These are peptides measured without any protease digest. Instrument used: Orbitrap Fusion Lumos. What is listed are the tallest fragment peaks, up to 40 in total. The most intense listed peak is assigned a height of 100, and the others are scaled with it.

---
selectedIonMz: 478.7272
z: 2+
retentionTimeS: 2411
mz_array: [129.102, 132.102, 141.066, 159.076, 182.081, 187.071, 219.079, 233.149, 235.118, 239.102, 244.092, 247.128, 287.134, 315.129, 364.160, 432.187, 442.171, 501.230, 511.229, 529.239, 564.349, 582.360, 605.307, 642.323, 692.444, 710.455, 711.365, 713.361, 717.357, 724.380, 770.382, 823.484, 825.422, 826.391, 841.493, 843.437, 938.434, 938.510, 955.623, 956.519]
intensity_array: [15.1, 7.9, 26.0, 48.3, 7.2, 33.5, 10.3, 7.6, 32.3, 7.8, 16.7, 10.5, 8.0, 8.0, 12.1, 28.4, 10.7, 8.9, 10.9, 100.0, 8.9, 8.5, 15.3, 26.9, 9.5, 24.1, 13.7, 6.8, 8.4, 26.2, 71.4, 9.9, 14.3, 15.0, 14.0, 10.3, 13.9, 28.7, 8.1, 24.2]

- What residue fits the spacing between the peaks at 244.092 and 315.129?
  Difference 71.037, in line with alanine (A) (residue mass 71.037).

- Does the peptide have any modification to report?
  No, nothing to report.

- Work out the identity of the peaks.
  432.187 y3 +HEF
529.239 y4 +P
642.323 y5 +L
713.361 y6 +A
770.382 y7 +G
187.071 b2 +GE
244.092 b3 +G
315.129 b4 +A
511.229 y4-H2O
159.076 a2
287.134 a4
235.118 internal PH
364.160 internal PHE

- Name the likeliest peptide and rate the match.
  GEGALPHEF
Probability: 0.99
Further peaks fit a co-eluting peptide: DMKVLHTI (2+), giving y1 132.102, y2 233.149, y5 582.360, y6 710.455, b6 724.380, b7 825.422, y7 841.493